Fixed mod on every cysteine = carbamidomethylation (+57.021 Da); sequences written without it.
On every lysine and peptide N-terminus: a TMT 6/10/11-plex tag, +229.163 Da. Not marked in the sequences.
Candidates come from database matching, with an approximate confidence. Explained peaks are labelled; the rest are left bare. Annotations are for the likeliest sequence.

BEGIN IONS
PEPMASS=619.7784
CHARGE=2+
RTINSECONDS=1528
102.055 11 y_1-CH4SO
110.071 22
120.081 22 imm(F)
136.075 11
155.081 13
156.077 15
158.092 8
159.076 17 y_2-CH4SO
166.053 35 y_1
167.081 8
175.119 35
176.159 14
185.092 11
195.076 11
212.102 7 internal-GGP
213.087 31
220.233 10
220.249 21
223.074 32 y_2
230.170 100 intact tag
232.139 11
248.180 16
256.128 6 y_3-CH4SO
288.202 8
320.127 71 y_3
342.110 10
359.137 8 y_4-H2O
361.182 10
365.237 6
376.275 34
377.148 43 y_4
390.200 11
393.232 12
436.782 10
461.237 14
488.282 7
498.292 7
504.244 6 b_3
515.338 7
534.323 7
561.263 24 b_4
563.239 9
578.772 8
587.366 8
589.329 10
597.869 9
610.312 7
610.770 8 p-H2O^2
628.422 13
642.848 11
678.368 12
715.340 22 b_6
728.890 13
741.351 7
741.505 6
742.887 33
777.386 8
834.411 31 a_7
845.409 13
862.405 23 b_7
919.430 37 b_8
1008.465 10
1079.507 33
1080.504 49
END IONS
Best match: GCGGPGFGPGM[+15.9949]
Match confidence: 0.99
PTMs: oxidation on M11
Theoretical neutral mass: 1237.5423 Da
Error: -0.0 ppm
Matched intensity: 44%
Cleavages seen: 7 of 10
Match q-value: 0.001
Observed mass: 1237.542 Da

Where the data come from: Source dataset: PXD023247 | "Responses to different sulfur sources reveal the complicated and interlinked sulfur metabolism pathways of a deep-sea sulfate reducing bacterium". organism=Oceanidesulfovibrio marinus. Sample details: run type: fraction series; strain: CS1; material: cells. Protein digestion was performed with trypsin. Acquisition details: instrument Q Exactive Plus, fragmentation HCD.